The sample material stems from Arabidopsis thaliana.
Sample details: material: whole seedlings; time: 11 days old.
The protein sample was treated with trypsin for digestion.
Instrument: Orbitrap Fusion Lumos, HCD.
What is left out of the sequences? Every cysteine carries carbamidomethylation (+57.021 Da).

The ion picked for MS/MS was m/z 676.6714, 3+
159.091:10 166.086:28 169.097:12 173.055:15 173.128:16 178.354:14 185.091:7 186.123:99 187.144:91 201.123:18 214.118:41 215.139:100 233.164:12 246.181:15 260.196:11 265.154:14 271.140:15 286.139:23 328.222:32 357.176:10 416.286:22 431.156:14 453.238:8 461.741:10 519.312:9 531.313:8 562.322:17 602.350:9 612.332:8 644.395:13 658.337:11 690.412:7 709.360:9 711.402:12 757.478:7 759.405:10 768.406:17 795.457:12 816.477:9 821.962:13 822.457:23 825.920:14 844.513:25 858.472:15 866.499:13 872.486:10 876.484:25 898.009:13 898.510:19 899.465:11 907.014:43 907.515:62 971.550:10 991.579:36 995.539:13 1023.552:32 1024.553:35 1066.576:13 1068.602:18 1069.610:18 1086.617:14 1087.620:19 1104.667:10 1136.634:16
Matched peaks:
260.20 y(2) +LK
602.35 y(5) +NLD
816.48 y(7) +TI
768.41 y(13)^2
825.92 y(14)^2 +D
759.41 y(13)-18^2
ID: ETFDFRPGMMTINLDLK
Match confidence: strong
Mods: none | Molecular formula: C90H142N22O27S2 | Monoisotopic mass: 2026.9856 Da | Explained intensity: 5% | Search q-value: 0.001 | Observed mass: 2026.992 Da | Order taken from the database: E1-F3, F5-M10, T11-I12, N13-D15, L16-K17